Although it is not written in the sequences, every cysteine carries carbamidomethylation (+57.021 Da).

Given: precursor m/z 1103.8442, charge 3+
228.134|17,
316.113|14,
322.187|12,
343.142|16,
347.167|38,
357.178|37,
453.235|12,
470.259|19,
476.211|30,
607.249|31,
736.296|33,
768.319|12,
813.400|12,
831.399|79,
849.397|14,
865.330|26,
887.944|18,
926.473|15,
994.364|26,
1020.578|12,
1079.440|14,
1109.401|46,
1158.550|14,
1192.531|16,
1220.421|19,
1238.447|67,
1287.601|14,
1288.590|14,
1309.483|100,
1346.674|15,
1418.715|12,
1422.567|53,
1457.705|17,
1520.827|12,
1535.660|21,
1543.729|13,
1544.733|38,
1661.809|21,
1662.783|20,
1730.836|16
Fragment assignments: 347.167 -> y3 | 476.211 -> y4 | 607.249 -> y5 | 736.296 -> y6 | 865.330 -> y7 | 994.364 -> y8 | 1109.401 -> y9 | 1238.447 -> y10 | 1309.483 -> y11 | 1422.567 -> y12 | 1535.660 -> y13 | 768.319 -> y13(2+) | 1192.531 -> y20(2+) | 228.134 -> b2 | 357.178 -> b3 | 470.259 -> b4 | 813.400 -> b7 | 926.473 -> b8 | 1346.674 -> b11 | 1661.809 -> b14 | 831.399 -> b14(2+) | 887.944 -> b15(2+) | 1287.601 -> b22(2+) | 1220.421 -> y10-H2O | 453.235 -> b4-NH3 | 316.113 -> internal AED
Putative IDs:
* INELLDDLKYEAEDILLAEDEEEMEGDR (99%)
Formula: C140H221N33O57S | Theoretical neutral mass: 3308.5130 Da | Explained intensity: 78% | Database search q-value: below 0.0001 | Protein: Uncharacterized protein (NEMVEDRAFT_v1g244077, A7SB57) | Location: 141-168 | Species: Nematostella vectensis | Measured neutral mass: 3308.511 Da

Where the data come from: The sample was sourced from Nematostella vectensis. enzyme=trypsin. MS instrument: Q Exactive | fragmentation: HCD.